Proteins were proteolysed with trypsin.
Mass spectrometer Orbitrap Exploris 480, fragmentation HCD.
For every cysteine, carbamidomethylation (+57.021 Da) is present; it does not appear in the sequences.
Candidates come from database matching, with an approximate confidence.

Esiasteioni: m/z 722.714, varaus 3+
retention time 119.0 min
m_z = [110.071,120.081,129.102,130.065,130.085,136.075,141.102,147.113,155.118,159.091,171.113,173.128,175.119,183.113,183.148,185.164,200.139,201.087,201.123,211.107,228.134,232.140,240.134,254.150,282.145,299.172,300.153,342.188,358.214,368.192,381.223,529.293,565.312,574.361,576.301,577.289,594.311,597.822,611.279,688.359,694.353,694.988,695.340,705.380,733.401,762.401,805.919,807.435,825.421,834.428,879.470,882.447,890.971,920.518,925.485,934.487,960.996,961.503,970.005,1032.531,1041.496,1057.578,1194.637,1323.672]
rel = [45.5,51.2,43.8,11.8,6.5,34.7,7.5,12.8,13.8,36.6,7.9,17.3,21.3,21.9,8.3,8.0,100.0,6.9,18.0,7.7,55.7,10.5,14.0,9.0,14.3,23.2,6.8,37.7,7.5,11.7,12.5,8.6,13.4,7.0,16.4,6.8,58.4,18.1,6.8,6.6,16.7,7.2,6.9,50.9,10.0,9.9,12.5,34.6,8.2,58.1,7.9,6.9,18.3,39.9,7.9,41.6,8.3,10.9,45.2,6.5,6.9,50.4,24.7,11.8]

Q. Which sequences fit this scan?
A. NLASIGSSLEHHIIENIYR
Est. probability: 99%
Alternative assignments: nothing close

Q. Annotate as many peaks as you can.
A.
110.071 imm H
136.075 imm Y
171.113 internal-IG
173.128 internal-SI-CO
175.119 y1
183.113 internal-SI-H2O
200.139 a2
201.123 internal-SI
211.107 b2-NH3
228.134 b2
282.145 b3-NH3
299.172 b3
368.192 b4-H2O
529.293 y8^2
565.312 y4
597.822 y9^2
694.353 y5
762.401 y12^2
805.919 y13^2
807.435 y6
825.421 y14-H2O^2
834.428 y14^2
890.971 y15^2
920.518 y7
925.485 y16-H2O^2
934.487 y16^2
960.996 y17-H2O^2
961.503 y17-H2O^2 13C
970.005 y17^2
1057.578 y8
1194.637 y9
1323.672 y10

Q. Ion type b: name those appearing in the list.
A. b2 and b3.